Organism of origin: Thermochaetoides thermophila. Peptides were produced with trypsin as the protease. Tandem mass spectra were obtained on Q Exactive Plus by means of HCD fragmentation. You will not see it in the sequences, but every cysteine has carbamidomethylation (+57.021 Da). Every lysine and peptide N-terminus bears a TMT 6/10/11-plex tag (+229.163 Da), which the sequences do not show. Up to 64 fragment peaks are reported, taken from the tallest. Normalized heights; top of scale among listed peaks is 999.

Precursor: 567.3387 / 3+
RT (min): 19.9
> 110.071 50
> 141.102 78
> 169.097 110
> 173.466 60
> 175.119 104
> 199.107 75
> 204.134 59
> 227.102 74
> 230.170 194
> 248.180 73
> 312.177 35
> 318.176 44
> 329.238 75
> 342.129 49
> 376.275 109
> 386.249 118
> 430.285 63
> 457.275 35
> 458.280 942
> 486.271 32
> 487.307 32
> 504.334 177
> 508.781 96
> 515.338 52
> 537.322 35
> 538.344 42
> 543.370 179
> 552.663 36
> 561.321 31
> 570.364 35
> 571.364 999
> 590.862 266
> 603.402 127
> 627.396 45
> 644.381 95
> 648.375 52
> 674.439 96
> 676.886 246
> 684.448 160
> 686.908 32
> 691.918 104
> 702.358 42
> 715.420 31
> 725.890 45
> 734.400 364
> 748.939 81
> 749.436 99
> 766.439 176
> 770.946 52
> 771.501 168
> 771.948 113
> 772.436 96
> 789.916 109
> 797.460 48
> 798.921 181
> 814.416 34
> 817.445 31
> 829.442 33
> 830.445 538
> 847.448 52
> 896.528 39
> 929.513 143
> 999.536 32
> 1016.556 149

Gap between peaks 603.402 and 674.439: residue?
gap=71.037; residue=alanine (A); residue mass=71.037

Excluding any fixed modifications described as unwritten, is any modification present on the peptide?
No, none.

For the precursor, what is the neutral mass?
That works out to 1698.994 Da: (m/z − 1.00728) × 3.

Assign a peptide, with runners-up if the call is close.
{"TLAEADVPAVQK": "99%"}

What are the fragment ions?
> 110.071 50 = none
> 141.102 78 = none
> 169.097 110 = none
> 173.466 60 = none
> 175.119 104 = none
> 199.107 75 = none
> 204.134 59 = none
> 227.102 74 = none
> 230.170 194 = intact tag
> 248.180 73 = none
> 312.177 35 = none
> 318.176 44 = none
> 329.238 75 = none
> 342.129 49 = none
> 376.275 109 = y(1)
> 386.249 118 = y(5)++
> 430.285 63 = none
> 457.275 35 = none
> 458.280 942 = none
> 486.271 32 = none
> 487.307 32 = y(2)-NH3
> 504.334 177 = y(2)
> 508.781 96 = none
> 515.338 52 = b(3)
> 537.322 35 = none
> 538.344 42 = none
> 543.370 179 = none
> 552.663 36 = none
> 561.321 31 = none
> 570.364 35 = none
> 571.364 999 = none
> 590.862 266 = none
> 603.402 127 = y(3)
> 627.396 45 = none
> 644.381 95 = b(4)
> 648.375 52 = none
> 674.439 96 = y(4)
> 676.886 246 = y(11)-NH3++
> 684.448 160 = none
> 686.908 32 = none
> 691.918 104 = none
> 702.358 42 = none
> 715.420 31 = b(5)
> 725.890 45 = none
> 734.400 364 = none
> 748.939 81 = none
> 749.436 99 = none
> 766.439 176 = none
> 770.946 52 = none
> 771.501 168 = none
> 771.948 113 = none
> 772.436 96 = none
> 789.916 109 = none
> 797.460 48 = none
> 798.921 181 = none
> 814.416 34 = none
> 817.445 31 = none
> 829.442 33 = none
> 830.445 538 = b(6)
> 847.448 52 = none
> 896.528 39 = none
> 929.513 143 = b(7)
> 999.536 32 = none
> 1016.556 149 = none

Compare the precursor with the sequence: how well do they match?
The calculated m/z comes out at 567.3380, for an error of +1.2 ppm.

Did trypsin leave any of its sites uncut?
There are none.